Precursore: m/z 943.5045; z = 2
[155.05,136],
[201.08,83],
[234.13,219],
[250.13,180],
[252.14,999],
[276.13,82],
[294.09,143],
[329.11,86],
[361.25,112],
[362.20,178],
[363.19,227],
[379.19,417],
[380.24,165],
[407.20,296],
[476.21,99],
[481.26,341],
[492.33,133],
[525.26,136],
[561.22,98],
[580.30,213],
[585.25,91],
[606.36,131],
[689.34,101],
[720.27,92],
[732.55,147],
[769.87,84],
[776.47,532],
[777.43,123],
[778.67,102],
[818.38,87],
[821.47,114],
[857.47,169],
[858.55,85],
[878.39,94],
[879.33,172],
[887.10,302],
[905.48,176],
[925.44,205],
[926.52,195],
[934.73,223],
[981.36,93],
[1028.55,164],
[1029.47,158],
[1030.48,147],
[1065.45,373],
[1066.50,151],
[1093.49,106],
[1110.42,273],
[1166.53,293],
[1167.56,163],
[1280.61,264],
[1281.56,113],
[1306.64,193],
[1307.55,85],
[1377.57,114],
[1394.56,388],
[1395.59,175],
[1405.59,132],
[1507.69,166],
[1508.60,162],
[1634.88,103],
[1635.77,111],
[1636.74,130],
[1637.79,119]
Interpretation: IK[Label:13C(6)15N(2)]ELNNTC[Carbamidomethyl]EPVVTQPK[Label:13C(6)15N(2)] [0.99]
Mods: a heavy SILAC label on K2, carbamidomethylation on C8 and a heavy SILAC label on K16
Formula: C68[13C]12H136N18[15N]4O27S
Precursor mass error: -0.3 ppm
Intensity explained: 74%
Bond coverage: 14 of 15
Residues the ladder does not order: P10-V11
Fragment annotation:
[155.05,136] "y1",
[201.08,83] "unknown",
[234.13,219] "y2-H2O",
[250.13,180] "b2",
[252.14,999] "y2",
[276.13,82] "unknown",
[294.09,143] "unknown",
[329.11,86] "unknown",
[361.25,112] "b3-H2O",
[362.20,178] "b3-NH3 or y3-H2O",
[363.19,227] "y3-NH3",
[379.19,417] "b3",
[380.24,165] "y3",
[407.20,296] "unknown",
[476.21,99] "unknown",
[481.26,341] "y4",
[492.33,133] "b4",
[525.26,136] "unknown",
[561.22,98] "unknown",
[580.30,213] "y5",
[585.25,91] "unknown",
[606.36,131] "b5",
[689.34,101] "unknown",
[720.27,92] "b6",
[732.55,147] "unknown",
[769.87,84] "unknown",
[776.47,532] "y7",
[777.43,123] "y7 isotope",
[778.67,102] "unknown",
[818.38,87] "unknown",
[821.47,114] "b7",
[857.47,169] "unknown",
[858.55,85] "unknown",
[878.39,94] "unknown",
[879.33,172] "unknown",
[887.10,302] "y15^2+",
[905.48,176] "y8",
[925.44,205] "unknown",
[926.52,195] "unknown",
[934.73,223] "precursor-H2O^2+",
[981.36,93] "b8",
[1028.55,164] "unknown",
[1029.47,158] "unknown",
[1030.48,147] "unknown",
[1065.45,373] "y9",
[1066.50,151] "y9 isotope",
[1093.49,106] "b9-NH3",
[1110.42,273] "b9",
[1166.53,293] "y10",
[1167.56,163] "y10 isotope",
[1280.61,264] "y11",
[1281.56,113] "y11 isotope",
[1306.64,193] "b11",
[1307.55,85] "b11 isotope",
[1377.57,114] "y12-NH3",
[1394.56,388] "y12",
[1395.59,175] "y12 isotope",
[1405.59,132] "b12",
[1507.69,166] "y13",
[1508.60,162] "y13 isotope",
[1634.88,103] "b14",
[1635.77,111] "b14 isotope",
[1636.74,130] "y14",
[1637.79,119] "y14 isotope"

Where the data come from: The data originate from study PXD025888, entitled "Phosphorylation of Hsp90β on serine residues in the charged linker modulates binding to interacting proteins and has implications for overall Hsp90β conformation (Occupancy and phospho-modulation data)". The specimen is from Homo sapiens. Measurements were performed with Orbitrap Fusion as the instrument. Fragment m/z values are accurate only to about 0.5.